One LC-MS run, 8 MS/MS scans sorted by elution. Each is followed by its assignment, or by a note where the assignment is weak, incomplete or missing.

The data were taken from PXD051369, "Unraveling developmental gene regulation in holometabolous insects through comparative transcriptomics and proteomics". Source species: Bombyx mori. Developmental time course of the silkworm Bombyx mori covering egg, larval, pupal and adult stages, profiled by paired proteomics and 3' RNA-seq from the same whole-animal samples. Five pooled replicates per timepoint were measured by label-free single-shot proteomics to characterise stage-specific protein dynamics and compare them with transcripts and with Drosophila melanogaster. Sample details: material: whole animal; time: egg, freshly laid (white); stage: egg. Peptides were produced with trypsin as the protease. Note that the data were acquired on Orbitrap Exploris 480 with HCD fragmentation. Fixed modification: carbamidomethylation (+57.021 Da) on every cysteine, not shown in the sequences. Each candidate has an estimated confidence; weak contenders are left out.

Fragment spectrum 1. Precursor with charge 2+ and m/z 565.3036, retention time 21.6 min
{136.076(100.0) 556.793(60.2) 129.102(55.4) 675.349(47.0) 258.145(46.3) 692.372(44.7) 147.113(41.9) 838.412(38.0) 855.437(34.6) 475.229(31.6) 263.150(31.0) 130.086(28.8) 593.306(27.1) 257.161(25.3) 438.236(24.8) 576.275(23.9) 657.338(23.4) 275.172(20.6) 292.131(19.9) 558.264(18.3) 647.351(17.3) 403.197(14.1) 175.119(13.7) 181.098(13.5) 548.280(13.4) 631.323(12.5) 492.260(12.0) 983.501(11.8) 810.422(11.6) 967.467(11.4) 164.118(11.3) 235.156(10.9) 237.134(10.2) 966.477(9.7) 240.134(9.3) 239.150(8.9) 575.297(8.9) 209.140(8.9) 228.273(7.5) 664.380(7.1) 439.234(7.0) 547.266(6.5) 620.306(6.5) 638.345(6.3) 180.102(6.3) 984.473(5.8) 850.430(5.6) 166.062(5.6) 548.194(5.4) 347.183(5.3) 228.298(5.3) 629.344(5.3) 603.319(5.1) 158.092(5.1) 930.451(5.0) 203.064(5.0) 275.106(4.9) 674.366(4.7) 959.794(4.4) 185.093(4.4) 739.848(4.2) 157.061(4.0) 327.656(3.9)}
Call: no confident match

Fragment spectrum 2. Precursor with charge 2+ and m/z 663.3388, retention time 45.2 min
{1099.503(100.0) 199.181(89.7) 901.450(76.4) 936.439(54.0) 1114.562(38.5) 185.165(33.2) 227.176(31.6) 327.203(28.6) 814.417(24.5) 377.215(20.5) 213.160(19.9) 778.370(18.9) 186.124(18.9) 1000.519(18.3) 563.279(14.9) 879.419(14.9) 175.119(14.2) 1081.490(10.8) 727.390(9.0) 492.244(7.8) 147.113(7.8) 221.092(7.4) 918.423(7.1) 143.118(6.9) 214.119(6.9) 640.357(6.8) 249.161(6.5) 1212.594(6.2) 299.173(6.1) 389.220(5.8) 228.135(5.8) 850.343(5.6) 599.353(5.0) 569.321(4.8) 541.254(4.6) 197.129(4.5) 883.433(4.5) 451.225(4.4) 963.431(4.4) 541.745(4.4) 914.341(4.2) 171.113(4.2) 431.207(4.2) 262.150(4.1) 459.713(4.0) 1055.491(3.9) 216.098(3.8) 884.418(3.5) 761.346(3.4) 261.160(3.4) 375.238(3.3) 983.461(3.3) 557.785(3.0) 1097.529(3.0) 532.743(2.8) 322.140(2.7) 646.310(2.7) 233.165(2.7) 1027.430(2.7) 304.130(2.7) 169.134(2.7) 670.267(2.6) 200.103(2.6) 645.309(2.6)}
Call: unidentified
Some peaks fit a peptide that may have been co-isolated: VINVSSSAGHLSR [z=2] - y1 175.119, b2 213.160, y2 262.150, b3 327.203, y3 375.238, y6 640.357, y7 727.390, y8 814.417, y9 901.450, y10 1000.519, y11 1114.562

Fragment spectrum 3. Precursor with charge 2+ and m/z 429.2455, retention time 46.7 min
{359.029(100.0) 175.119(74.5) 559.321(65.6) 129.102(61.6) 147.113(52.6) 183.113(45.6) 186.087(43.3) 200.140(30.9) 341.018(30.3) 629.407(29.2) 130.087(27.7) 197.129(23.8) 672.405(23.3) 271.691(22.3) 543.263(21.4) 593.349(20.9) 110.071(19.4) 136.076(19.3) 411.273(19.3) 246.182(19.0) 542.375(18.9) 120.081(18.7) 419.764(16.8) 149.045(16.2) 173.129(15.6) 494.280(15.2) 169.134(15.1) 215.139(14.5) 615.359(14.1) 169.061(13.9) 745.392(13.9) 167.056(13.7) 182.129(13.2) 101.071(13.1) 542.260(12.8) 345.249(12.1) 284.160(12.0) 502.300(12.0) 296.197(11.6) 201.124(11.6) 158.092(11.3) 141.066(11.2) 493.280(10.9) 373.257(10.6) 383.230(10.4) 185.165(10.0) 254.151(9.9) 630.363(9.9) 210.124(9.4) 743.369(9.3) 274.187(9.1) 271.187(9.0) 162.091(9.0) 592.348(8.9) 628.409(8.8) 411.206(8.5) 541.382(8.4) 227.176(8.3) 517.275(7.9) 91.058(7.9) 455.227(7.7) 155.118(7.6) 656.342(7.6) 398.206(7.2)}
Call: ANIGEVVR
Conf.: 95%
Assignments:
mz,ion
175.119,y1
274.187,y2
373.257,y3
502.300,y4
559.321,y5
672.405,y6
186.087,b2
169.061,b2-NH3
158.092,a2

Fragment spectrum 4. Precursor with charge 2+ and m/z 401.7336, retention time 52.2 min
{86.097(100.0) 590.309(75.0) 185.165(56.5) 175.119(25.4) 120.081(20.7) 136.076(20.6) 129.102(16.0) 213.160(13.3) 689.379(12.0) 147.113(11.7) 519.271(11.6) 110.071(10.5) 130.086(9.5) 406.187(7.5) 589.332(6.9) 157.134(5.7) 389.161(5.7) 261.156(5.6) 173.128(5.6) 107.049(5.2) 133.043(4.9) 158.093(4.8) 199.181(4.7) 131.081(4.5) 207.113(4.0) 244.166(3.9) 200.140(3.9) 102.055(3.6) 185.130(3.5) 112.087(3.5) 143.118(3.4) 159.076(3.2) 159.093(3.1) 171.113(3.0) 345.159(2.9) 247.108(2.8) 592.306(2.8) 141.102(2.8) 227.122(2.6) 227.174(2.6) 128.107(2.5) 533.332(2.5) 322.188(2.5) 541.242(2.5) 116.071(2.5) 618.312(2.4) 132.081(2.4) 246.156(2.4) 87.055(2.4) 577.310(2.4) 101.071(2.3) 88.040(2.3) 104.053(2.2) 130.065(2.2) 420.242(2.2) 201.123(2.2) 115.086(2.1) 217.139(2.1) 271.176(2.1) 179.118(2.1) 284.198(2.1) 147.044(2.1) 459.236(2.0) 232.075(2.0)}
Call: LVALCAR
Conf.: 95%
Assignments:
mz,ion
175.119,y1
246.156,y2
406.187,y3
519.271,y4
590.309,y5
689.379,y6
213.160,b2
284.198,b3
158.093,y1-NH3
389.161,y3-NH3
185.165,a2
143.118,int(VA-CO)
157.134,int(AL-CO)
171.113,int(VA)
185.130,int(AL)
232.075,int(CA)
345.159,int(ALC)
86.097,imm(L/I)
112.087,imm(R-NH3)
133.043,imm(C(cam))

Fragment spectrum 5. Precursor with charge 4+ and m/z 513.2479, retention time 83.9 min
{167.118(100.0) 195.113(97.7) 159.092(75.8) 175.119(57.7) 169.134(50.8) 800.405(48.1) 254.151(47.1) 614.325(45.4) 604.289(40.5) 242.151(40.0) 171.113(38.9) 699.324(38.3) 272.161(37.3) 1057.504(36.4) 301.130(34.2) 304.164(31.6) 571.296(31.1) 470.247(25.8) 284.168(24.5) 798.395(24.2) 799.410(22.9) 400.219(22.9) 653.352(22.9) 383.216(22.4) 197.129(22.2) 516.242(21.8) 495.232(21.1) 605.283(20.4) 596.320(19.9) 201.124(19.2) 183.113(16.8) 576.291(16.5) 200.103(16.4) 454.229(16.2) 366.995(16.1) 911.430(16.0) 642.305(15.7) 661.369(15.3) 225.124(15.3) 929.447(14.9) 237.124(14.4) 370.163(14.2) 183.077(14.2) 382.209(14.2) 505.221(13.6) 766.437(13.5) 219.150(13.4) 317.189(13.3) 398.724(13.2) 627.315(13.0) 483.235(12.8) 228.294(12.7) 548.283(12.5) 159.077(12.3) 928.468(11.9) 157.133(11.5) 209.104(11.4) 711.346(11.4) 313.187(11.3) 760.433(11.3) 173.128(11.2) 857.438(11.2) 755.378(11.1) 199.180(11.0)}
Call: unidentified

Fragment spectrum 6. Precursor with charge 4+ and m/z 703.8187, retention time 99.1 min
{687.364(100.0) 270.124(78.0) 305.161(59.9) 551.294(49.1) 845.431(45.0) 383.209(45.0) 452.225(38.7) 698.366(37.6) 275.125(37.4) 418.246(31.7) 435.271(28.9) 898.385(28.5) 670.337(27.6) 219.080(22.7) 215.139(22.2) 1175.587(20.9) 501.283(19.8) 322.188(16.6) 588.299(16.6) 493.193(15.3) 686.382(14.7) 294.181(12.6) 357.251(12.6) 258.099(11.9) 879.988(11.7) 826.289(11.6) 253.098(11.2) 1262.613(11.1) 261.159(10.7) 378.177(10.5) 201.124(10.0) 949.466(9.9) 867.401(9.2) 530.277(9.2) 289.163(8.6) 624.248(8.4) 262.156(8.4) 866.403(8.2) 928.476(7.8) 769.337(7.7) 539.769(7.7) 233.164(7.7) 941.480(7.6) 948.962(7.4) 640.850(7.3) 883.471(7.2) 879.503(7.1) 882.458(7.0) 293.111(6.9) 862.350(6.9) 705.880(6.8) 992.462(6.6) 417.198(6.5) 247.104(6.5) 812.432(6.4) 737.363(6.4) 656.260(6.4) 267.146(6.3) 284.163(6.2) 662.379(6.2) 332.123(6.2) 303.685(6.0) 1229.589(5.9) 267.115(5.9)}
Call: no reliable match

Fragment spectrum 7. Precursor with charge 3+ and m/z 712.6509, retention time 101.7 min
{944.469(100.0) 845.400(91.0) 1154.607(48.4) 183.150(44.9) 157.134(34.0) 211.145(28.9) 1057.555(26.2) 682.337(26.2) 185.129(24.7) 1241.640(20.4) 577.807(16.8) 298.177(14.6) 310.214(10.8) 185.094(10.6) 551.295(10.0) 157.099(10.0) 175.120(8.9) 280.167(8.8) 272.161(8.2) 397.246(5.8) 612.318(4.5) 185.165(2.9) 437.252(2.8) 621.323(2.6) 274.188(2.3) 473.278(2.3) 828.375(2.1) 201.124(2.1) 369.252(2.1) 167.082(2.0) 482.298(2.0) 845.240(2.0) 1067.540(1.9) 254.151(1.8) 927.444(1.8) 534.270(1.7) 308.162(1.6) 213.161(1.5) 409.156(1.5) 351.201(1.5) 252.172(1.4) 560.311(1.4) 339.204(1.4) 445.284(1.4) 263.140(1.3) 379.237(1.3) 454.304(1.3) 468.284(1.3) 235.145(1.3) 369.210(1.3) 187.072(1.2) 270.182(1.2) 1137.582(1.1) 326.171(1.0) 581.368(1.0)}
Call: no confident match

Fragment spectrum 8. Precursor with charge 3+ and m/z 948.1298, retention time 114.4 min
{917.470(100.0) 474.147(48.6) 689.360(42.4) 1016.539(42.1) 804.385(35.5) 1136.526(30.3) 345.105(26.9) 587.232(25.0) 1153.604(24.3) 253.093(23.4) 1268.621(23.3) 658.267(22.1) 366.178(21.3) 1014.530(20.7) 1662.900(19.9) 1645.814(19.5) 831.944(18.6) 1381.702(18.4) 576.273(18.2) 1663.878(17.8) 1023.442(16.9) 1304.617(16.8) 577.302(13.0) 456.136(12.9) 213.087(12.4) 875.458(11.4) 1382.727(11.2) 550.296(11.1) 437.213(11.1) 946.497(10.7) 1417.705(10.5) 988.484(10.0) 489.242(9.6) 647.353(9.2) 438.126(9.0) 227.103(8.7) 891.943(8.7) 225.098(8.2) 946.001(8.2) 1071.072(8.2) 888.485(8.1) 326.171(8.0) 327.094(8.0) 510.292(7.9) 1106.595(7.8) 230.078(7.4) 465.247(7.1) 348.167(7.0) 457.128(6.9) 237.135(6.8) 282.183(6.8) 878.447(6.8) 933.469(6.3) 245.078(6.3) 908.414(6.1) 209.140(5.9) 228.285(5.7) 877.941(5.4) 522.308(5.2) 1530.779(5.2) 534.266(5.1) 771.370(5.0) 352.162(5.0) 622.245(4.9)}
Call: unknown